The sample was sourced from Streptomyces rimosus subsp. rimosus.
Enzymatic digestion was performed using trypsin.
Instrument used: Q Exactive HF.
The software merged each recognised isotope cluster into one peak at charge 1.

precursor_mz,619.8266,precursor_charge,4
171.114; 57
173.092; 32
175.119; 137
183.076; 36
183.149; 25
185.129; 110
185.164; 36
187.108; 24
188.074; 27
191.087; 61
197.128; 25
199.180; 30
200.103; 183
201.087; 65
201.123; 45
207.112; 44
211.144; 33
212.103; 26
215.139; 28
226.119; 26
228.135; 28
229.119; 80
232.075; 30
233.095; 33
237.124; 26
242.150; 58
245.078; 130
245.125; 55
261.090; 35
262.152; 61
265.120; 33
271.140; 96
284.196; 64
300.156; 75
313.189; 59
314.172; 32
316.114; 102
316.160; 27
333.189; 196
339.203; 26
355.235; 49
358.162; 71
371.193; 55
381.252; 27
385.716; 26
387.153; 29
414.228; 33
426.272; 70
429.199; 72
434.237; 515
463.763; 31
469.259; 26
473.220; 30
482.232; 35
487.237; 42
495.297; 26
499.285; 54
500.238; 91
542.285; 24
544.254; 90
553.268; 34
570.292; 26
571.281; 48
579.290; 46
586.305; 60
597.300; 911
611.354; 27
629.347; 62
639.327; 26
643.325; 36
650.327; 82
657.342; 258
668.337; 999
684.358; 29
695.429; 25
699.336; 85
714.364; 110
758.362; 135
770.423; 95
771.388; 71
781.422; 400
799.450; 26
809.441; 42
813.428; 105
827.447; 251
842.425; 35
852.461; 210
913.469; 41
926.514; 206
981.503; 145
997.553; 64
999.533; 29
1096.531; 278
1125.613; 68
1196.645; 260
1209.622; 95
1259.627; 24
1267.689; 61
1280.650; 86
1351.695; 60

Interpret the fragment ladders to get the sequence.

The neutral mass of the precursor (m/z 619.8266, 4+) is 2475.277 Da.

Take water plus a proton (19.018) as the start and read the y series from the C-terminus:
y1 175.119: +156.101 = R
y2 262.152: +87.033 = S
y3 333.189: +71.037 = A
y4 434.237: +101.048 = T
y5 597.300: +163.063 = Y
y6 668.337: +71.037 = A
y7 781.422: +113.085 = L/I
y8 852.461: +71.039 = A
y9 981.503: +129.042 = E
y10 1096.531: +115.028 = D
y11 1209.622: +113.091 = L/I
y12 1280.650: +71.028 = A
y13 1351.695: +71.045 = A
Spacing between the final y ion and MH+: 1124.59 = a stretch of undetermined residues

Take a proton (1.007) as the start and read the b series from the N-terminus:
b2 171.114: +170.107 = a gap (could be A + V, or G + L/I, in either order)
b3 284.196: +113.082 = L/I
b4 355.235: +71.039 = A
b5 426.272: +71.037 = A
b6 586.305: +160.033 = C(+57.02)
b7 657.342: +71.037 = A
b8 770.423: +113.081 = L/I
b9 827.447: +57.024 = G
b10 926.514: +99.067 = V
b11 997.553: +71.039 = A
b12 1125.613: +128.060 = Q
b13 1196.645: +71.032 = A
b14 1267.689: +71.044 = A

Putting the steps together: [170.107 Da]LAAC(cam)ALGVAQAALDEALAYTASR. This is not a full sequence. Leu and Ile weigh the same, so both are written L.

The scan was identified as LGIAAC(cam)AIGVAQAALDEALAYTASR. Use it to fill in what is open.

170.107 Da is LG, whose residues add up to 170.106.
The whole peptide comes to 2475.279 Da, against 2475.277 measured.

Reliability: 99%
Peak annotations: b2 171.114, int(TA) 173.092, y1 175.119, int(EA-H2O) 183.076, int(IA) 185.129, int(AQ) 200.103, int(EA) 201.087, int(LD-CO) 201.123, int(GVA) 228.135, int(LD) 229.119, int(AC(cam)) 232.075, int(YT-CO) 237.124, int(GIA) 242.150, int(DE) 245.078, y2-NH3 245.125, y2 262.152, int(YT) 265.120, int(AQA) 271.140, b3 284.196, int(ALD) 300.156, int(GIAA) 313.189, int(EAL) 314.172, int(DEA) 316.114, y3-NH3 316.160, y3 333.189, b4 355.235, int(LDE) 358.162, int(AALD) 371.193, b5 426.272, int(ALDE) 429.199, y4 434.237, y5-H2O 579.290, b6 586.305, y5 597.300, a7 629.347, b7-H2O 639.327, y6-H2O 650.327, b7 657.342, y6 668.337, b8 770.423, y7 781.422, a9 799.450, b9-H2O 809.441, b9 827.447, y8 852.461, b10 926.514, y9 981.503, b11 997.553, y10 1096.531, b12 1125.613, b13 1196.645, y11 1209.622, b14 1267.689, y12 1280.650, y13 1351.695